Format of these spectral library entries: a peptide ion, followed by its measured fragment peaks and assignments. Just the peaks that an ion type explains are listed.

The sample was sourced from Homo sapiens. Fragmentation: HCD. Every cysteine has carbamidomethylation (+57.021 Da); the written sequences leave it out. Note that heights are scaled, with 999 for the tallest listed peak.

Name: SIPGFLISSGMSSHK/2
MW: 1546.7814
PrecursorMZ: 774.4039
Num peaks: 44
110.073 23 Imm-H
120.082 49 Imm-F
127.088 13 int PG-CO
129.103 12 y1-H2O
130.087 12 y1-NH3
147.114 27 y1
155.083 158 int PG
173.130 227 a2
201.125 55 b2
225.100 10 int SH
233.167 13 int FL-CO
261.162 25 int FL
266.163 25 y2-H2O
284.174 47 y2
302.152 387 int PGF
318.184 22 int GFL
337.190 17 b4-H2O
371.210 28 y3
415.237 384 int IPGF
458.241 52 y4
467.233 28 y9^2+
484.260 42 b5-H2O
502.271 29 b5
523.773 11 y10^2+
528.322 154 int PGFLI
587.363 10 a6
589.284 22 y5
615.356 48 b6
625.818 43 y12^2+
628.291 10 y6-H2O
646.303 91 y6
665.340 120 y13-H2O^2+
674.345 999 y13^2+
715.321 17 y7-H2O
733.335 135 y7
802.356 57 y8-H2O
820.368 604 y8
915.445 38 y9-H2O
933.453 403 y9
1028.521 22 y10-H2O
1046.537 215 y10
1193.605 48 y11
1250.631 82 y12
1347.683 169 y13
P(correct): 99%

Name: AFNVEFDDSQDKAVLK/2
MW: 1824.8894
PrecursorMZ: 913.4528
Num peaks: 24
120.081 319 Imm-F
129.102 140 y1-H2O
147.113 189 y1
186.124 405 int NV-CO
191.118 635 a2
214.118 193 int NV
219.113 571 b2
229.118 75 int VE
260.197 276 y2
262.118 286 int FN
333.155 999 b3
343.160 127 int NVE
359.264 99 y3
404.228 166 a4
430.300 110 y4
432.224 137 b4
558.396 220 y5
673.423 110 y6
888.513 150 y8
1003.541 142 y9
1118.570 225 y10
1265.636 420 y11
1376.672 85 y12-H2O
1394.678 340 y12
P(correct): 99%

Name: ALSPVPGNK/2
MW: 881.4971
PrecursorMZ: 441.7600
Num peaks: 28
129.104 45 y1-H2O
147.115 14 y1
155.084 17 int PG
157.100 45 int SP-CO
157.136 431 a2
167.084 18 int SP-H2O
169.136 77 int PV-CO
185.095 76 int SP
185.131 279 b2
197.131 56 int PV
201.126 26 int LS
244.132 17 y2-NH3
261.159 46 y2
266.154 65 int SPV-H2O
269.128 61 int PGN
272.164 80 b3
284.165 48 int SPV
306.183 52 y6^2+
318.182 40 y3
340.694 33 y7-H2O^2+
349.701 32 y7^2+
397.225 64 y4-H2O
398.208 38 y4-NH3
415.236 999 y4
514.305 95 y5
611.360 225 y6
680.383 20 y7-H2O
698.393 330 y7
P(correct): 99%